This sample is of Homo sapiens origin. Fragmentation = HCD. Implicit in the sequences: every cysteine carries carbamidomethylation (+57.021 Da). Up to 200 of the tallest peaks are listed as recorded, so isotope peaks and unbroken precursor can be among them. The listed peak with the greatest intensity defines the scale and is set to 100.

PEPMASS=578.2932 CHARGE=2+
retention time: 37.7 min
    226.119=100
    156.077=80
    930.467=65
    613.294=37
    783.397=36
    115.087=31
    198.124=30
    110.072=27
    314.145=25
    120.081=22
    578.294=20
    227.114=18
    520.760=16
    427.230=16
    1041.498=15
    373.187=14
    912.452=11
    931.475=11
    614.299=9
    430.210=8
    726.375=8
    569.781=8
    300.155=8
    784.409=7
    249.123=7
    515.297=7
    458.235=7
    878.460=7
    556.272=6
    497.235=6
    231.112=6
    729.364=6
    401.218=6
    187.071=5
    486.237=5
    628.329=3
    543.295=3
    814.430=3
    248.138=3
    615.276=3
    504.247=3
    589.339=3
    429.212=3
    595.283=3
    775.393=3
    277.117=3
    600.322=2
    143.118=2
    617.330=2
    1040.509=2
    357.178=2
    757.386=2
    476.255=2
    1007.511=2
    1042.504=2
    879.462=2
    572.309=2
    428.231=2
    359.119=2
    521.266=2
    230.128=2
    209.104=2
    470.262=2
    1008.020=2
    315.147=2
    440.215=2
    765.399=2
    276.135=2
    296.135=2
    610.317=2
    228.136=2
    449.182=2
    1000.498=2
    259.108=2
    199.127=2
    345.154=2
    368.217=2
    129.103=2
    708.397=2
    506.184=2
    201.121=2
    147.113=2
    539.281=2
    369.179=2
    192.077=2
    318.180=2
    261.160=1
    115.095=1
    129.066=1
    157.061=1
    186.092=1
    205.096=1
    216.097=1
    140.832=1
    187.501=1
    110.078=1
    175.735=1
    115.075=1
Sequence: PQFGLGELSAH
How sure: 0.99
Lower-ranked matches: nothing close
Calculated mass: 1154.5720 Da
Mass error: -0.2 ppm
Bonds covered: 9 of 10
Order not fixed by the main ion series: P1-Q2
Annotation:
110.072	imm. H
120.081	imm. F
156.077	y1
187.071	internal GE
198.124	a2
199.127	a2 iso1
201.121	internal LS
205.096	internal FG
209.104	y2-H2O
226.119	b2
227.114	y2
228.136	internal GLG
248.138	internal QF-CO
276.135	internal QF
296.135	y3-H2O
300.155	internal LGE
314.145	y3
315.147	y3 iso1
318.180	internal FGL
357.178	internal GLGE
373.187	b3
427.230	y4
428.231	y4 iso1
430.210	b4
515.297	a5
520.760	y10-H2O 2+
521.266	y10-H2O 2+ iso1
543.295	b5
556.272	y5
569.781	prec-NH3 2+
578.294	prec 2+
595.283	y6-H2O
613.294	y6
614.299	y6 iso1
726.375	y7
729.364	b7
783.397	y8
912.452	b9-NH3
930.467	y9
931.475	y9 iso1
1040.509	y10-H2O
1041.498	y10-NH3
1042.504	y10-NH3 iso1